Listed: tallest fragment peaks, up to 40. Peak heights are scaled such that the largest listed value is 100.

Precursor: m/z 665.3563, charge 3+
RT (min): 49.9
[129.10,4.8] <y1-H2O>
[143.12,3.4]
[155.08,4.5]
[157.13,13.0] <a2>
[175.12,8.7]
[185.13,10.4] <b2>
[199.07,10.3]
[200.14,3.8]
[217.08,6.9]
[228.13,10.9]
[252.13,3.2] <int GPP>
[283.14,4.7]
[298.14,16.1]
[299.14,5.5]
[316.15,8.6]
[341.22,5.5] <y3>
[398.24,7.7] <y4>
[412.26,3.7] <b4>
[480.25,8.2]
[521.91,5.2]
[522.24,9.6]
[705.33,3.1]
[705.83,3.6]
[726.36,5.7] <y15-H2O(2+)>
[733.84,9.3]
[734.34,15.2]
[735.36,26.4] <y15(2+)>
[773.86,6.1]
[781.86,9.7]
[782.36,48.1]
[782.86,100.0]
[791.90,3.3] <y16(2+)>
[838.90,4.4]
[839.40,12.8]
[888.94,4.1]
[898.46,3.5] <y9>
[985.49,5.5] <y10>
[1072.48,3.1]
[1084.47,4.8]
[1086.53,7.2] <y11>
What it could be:
1. ALLNLPGTQTSGEAKDGPPK (0.90)
Modified residues: none; Theoretical neutral mass: 1993.0480 Da; Cleavages seen: 8 of 19; Species: Homo sapiens; Order taken from the database: A1-L2, L3-N4, P6-Q9, G12-D16, P18-K20

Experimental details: The specimen is from Homo sapiens. Recorded for this sample: strain: HEK-293T; material: nuclear extract; extract: mNeonGreen-Trap immunoprecipitation. Proteolytic enzyme: trypsin. Which instrument and fragmentation? Orbitrap Exploris 480 and HCD.